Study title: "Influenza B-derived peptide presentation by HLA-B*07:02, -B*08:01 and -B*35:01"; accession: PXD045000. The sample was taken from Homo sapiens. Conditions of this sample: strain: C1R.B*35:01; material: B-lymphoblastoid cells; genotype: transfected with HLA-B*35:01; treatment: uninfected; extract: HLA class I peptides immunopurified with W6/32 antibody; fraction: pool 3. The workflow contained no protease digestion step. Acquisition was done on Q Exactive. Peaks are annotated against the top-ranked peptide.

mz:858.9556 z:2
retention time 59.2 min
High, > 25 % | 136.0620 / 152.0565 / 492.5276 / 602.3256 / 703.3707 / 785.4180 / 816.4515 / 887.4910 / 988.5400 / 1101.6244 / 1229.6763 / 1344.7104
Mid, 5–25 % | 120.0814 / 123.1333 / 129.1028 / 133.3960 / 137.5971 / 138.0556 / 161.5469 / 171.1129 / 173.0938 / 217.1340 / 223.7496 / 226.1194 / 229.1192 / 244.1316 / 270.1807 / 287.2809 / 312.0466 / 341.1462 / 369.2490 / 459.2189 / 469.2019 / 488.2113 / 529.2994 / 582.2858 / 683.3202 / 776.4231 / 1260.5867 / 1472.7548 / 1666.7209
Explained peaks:
ion	m/z
y5	602.33
y6	703.37
y7	816.45
y8	887.49
y9	988.54
y10	1101.62
y11	1229.68
y12	1344.71
y13	1472.75
b4	488.21
b14^2+	785.42
b14-H2O^2+	776.42
a2	217.13
PQ internal	226.12
PQD internal	341.15
PQDQ internal	469.20
PQDQL internal	582.29
imm F	120.08
Proposed peptides:
  FPQDQLTALTGRIQE	near certain, 99%
Molecular formula: C75H121N21O25; Error: +7.2 ppm; Intensity explained: 63%; Backbone bonds with an ion: 10 of 14; Taxon: Homo sapiens; Measured neutral mass: 1715.897 Da